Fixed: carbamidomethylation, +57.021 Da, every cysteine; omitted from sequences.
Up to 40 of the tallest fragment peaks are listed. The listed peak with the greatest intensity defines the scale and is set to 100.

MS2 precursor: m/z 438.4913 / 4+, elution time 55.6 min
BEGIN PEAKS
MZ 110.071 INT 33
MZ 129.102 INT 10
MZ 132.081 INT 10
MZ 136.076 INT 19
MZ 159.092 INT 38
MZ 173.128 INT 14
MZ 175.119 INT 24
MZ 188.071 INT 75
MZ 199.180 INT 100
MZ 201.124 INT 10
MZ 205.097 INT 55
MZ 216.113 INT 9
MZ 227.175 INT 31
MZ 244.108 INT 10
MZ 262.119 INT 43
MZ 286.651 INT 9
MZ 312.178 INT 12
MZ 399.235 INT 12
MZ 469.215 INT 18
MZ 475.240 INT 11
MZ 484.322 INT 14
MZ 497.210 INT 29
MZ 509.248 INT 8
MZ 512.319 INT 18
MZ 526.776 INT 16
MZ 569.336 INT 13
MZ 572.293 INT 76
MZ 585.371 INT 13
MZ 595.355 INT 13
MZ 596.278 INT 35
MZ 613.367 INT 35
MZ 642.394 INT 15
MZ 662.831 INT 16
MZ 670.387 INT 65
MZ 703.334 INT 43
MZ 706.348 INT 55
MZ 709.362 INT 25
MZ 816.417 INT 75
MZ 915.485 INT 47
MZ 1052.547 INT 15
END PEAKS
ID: LLISSNAHVIMPYHR, confident, 99%
Modified residues: none; Matched intensity: 52%; Bonds covered: 11 of 14; Order taken from the database: S5-A7
Marked peaks:
imm(H)	110.071
imm(Y)	136.076
internal IS-28	173.128
y1	175.119
a2	199.180
internal IS	201.124
b2	227.175
y4^2	286.651
y2	312.178
y3	475.240
y8^2	526.776
y4	572.293
y11^2	662.831
y5	703.334
y12^2	706.348
y6	816.417
y7	915.485
y8	1052.547

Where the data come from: The peptides come from proteins digested with trypsin. The instrument was Orbitrap Exploris 480, and the fragmentation method was HCD.